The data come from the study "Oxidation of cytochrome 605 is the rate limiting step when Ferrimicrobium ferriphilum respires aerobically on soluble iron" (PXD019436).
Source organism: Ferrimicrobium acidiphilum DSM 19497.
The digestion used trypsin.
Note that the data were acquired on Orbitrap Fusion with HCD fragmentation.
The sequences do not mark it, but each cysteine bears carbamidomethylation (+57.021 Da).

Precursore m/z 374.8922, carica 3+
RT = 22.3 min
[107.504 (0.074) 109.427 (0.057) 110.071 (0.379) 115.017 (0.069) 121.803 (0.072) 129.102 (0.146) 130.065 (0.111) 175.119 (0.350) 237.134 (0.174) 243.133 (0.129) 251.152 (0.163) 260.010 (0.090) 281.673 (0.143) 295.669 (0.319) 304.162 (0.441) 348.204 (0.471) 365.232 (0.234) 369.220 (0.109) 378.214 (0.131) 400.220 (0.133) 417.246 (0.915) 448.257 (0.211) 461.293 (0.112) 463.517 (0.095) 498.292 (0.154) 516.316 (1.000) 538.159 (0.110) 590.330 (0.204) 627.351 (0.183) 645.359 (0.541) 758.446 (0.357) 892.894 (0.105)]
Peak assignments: 110.071 is imm H, 175.119 is y1, 237.134 is internal VH, 243.133 is internal LE, 251.152 is internal HL, 295.669 is b5-NH3^2+, 304.162 is y2, 348.204 is b3-NH3, 365.232 is b3, 369.220 is precursor-NH3^3+, 400.220 is y3-NH3, 417.246 is y3, 448.257 is y7^2+, 461.293 is b4-NH3, 516.316 is y4, 590.330 is b5-NH3, 627.351 is y5-H2O, 645.359 is y5, 758.446 is y6
Candidate: KVHLEVLER - 0.99
Calculated mass: 1121.6557 Da
Precursor error: -0.8 ppm
Explained intensity: 83%
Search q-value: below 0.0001
Order taken from the database: K1-V2